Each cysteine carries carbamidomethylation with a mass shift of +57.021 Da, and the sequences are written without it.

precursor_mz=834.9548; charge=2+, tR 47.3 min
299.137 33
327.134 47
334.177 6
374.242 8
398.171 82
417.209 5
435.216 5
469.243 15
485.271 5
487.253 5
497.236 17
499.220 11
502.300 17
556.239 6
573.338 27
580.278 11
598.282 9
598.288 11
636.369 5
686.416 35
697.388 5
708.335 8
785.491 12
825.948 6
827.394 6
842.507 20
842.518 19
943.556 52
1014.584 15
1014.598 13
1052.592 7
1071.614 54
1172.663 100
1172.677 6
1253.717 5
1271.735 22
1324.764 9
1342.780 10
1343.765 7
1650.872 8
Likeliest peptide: YYAVTGATGVLAQLNK
Match confidence: 99%
Molecular formula: C76H121N19O23; Calculated mass: 1667.8883 Da; Intensity explained: 85%; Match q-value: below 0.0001; Observed mass: 1667.895 Da; Residues the ladder does not order: L14-K16
Ions assigned:
| m/z | ion |
|---|---|
| 299.137 | a_2 |
| 327.134 | b_2 |
| 334.177 | int(YAV) |
| 374.242 | y_3 |
| 398.171 | b_3 |
| 469.243 | a_4 |
| 485.271 | y_4-NH3 |
| 497.236 | b_4 |
| 502.300 | y_4 |
| 573.338 | y_5 |
| 580.278 | b_5-H2O |
| 598.288 | b_5 |
| 636.369 | y_13^2+ |
| 686.416 | y_6 |
| 708.335 | b_7-H2O |
| 785.491 | y_7 |
| 825.948 | parent-H2O^2+ |
| 827.394 | b_8 |
| 842.507 | y_8 |
| 943.556 | y_9 |
| 1014.598 | y_10 |
| 1071.614 | y_11 |
| 1172.663 | y_12 |
| 1253.717 | y_13-H2O |
| 1271.735 | y_13 |
| 1324.764 | y_14-H2O |
| 1342.780 | y_14 |

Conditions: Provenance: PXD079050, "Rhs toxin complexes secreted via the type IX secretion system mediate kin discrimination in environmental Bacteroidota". The origin of the sample is Chryseobacterium nematophagum. Experimental condition: material: culture supernatant (secreted proteins); genotype: wild type; time: overnight culture; extract: TCA precipitation. Digestion: trypsin. The instrument was timsTOF HT.